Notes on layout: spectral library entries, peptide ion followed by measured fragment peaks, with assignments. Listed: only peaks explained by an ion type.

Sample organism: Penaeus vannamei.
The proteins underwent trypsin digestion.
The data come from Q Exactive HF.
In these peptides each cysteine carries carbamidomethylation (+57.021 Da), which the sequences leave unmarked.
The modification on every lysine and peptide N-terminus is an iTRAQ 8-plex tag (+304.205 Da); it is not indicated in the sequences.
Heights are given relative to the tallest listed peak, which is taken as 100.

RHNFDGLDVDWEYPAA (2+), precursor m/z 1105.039
737.371	100 b10++
258.145	68 y3+
630.323	64 b8++
169.097	38 int PA
974.506	37 b5+
894.932	37 b12++
136.076	28 imm. Y
159.091	22 imm. W
110.072	21 imm. H
421.207	19 y4+
830.411	17 b11++
1473.738	17 b10+
1259.639	16 b8+
461.308	13 b1+
679.856	12 b9++
141.103	10 int PA-CO
261.123	9 int YP
976.470	9 b13++
Confidence: very strong

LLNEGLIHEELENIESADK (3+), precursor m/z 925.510
110.071	100 imm. H
451.315	88 y1+
726.902	73 b10++
418.293	63 b1+
1057.653	58 b7+
944.570	52 b6+
662.381	47 b9++
853.454	37 y5+
597.860	35 b8++
904.987	33 b13++
724.416	29 y4+
847.964	26 b12++
783.444	25 b11++
831.485	25 b5+
267.108	20 int HE
531.378	20 b2+
566.342	18 y2+
1080.583	16 y7+
774.469	16 b4+
Confidence: very strong